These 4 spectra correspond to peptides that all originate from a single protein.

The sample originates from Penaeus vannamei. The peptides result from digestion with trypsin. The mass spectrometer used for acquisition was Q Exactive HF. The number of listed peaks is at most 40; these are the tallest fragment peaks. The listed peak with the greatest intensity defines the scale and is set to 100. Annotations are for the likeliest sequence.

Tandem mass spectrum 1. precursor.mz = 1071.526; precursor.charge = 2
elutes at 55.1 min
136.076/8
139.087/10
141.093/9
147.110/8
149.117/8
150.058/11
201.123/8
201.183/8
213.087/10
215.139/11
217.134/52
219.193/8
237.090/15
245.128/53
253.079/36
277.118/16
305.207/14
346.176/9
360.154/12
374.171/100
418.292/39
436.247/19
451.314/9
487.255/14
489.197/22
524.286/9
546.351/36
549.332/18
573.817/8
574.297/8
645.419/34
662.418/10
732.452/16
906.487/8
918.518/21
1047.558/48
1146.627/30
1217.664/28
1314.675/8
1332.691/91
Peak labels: 150.06 y1+ +M, 237.09 y2+ +S, 418.29 b1+ +[+304.2054]-L, 546.35 b2+ +Q, 645.42 b3+ +V, 732.45 b4+ +S, 918.52 b6+ +GE, 1047.56 b7+ +E, 1146.63 b8+ +V, 1217.66 b9+ +A, 1332.69 b10+ +D, 1314.68 b10-H2O+, 201.12 internal IS, 213.09 internal DP, 217.13 internal PF-CO, 245.13 internal PF, 277.12 internal FE, 360.15 internal DPF, 374.17 internal PFE, 487.26 internal PFEI, 489.20 internal DPFE
Match: [+304.2054]-LQVSGEEVADPFEISSM
Est. probability: 99%

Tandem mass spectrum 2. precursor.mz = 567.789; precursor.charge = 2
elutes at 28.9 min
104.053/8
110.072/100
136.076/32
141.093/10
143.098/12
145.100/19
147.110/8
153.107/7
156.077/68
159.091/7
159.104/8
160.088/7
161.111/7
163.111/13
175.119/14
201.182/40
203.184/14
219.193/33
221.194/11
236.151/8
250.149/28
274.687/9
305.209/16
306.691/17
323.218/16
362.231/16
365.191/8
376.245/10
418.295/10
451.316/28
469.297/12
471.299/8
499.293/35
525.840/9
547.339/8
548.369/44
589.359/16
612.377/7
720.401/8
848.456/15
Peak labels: 156.08 y1+ +H, 376.25 b1+ +[+304.2054]-A, 589.36 b4+ +GGV, 720.40 b5+ +M, 848.46 b7+ +AG, 104.05 Imm-M, 110.07 Imm-H, 305.21 whole tag
Match: [+304.2054]-AGGVMAGMH
Est. probability: 99%

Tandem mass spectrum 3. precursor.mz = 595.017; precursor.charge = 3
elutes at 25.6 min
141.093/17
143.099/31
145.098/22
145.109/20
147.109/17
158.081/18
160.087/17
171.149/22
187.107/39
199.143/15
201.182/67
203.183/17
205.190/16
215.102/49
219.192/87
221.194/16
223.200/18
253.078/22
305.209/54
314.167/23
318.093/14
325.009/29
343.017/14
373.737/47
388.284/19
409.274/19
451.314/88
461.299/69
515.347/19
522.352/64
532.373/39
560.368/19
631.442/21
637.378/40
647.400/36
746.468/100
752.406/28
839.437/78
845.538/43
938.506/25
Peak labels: 451.31 y1+ +K[+304.2054], 522.35 y2+ +A, 637.38 y3+ +D, 752.41 y4+ +D, 839.44 y5+ +S, 938.51 y6+ +V, 532.37 b2+ +VK[+304.2054], 631.44 b3+ +V, 746.47 b4+ +D, 373.74 b4++, 845.54 b5+ +V, 515.35 b2-NH3+, 171.15 internal VV-CO, 187.11 internal VS, 199.14 internal VV, 215.10 internal VD, 314.17 internal VDV, 318.09 internal SDD, 647.40 internal K[+304.2054]VD, 305.21 whole tag
Match: VK[+304.2054]VDVVSDDAK[+304.2054]
Est. probability: 99%

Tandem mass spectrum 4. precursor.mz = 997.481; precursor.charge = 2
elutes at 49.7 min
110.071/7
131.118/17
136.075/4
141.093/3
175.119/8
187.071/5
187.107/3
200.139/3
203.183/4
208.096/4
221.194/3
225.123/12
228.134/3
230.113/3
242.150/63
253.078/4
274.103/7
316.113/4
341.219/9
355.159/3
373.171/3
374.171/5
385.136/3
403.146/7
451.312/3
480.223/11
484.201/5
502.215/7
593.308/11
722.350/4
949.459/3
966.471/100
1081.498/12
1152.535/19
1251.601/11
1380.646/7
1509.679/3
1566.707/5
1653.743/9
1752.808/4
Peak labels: 175.12 y1+ +R, 480.22 y4+ +SSM, 593.31 y5+ +I, 722.35 y6+ +E, 966.47 y8+ +PF, 1081.50 y9+ +D, 1152.54 y10+ +A, 1251.60 y11+ +V, 1380.65 y12+ +E, 1509.68 y13+ +E, 1566.71 y14+ +G, 1653.74 y15+ +S, 1752.81 y16+ +V, 242.15 b2+ +LQ, 341.22 b3+ +V, 225.12 b2-NH3+, 187.07 internal GE, 187.11 internal VS, 200.14 internal QV-CO, 228.13 internal QV, 274.10 internal SGE, 316.11 internal GEE, 373.17 internal VSGE, 374.17 internal PFE, 403.15 internal SGEE
Match: LQVSGEEVADPFEISSMR
Est. probability: 99%

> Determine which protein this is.
Putative aminopeptidase W07G4.4 (C7M84_016655, A0A3R7M2D5).

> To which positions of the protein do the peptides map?
VKVDVVSDDAK (118-128), AGGVMAGMH (186-194), LQVSGEEVADPFEISSM (318-334), LQVSGEEVADPFEISSMR (318-335).

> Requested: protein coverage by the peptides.
Sequence coverage: 38/425 residues, 9%.